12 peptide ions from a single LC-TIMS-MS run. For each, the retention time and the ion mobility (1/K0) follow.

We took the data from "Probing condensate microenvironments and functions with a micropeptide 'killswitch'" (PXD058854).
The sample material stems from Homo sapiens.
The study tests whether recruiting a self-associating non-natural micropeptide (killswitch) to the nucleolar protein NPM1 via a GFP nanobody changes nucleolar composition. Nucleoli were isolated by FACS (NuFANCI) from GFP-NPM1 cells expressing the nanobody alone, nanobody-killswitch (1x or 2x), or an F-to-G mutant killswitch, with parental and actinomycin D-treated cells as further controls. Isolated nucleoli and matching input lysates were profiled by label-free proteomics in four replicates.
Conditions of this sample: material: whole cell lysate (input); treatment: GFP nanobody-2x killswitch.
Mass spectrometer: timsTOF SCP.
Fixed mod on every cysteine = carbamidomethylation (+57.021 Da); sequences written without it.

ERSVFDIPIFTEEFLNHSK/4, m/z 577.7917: 57.0 min, 1/K0 0.848
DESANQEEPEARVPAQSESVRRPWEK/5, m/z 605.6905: 23.8 min, 1/K0 0.857
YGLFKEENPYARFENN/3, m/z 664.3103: 36.0 min, 1/K0 0.857
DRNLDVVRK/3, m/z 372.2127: 13.1 min, 1/K0 0.672
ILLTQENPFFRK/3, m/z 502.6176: 40.9 min, 1/K0 0.778
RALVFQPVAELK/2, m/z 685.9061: 37.1 min, 1/K0 0.998
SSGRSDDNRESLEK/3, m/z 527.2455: 10.8 min, 1/K0 0.797
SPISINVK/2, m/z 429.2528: 26.0 min, 1/K0 0.772
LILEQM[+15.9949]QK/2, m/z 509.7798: 28.2 min, 1/K0 0.837
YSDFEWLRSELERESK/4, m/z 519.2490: 43.7 min, 1/K0 0.763
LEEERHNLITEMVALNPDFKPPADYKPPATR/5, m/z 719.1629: 44.6 min, 1/K0 0.975
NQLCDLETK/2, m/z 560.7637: 19.8 min, 1/K0 0.896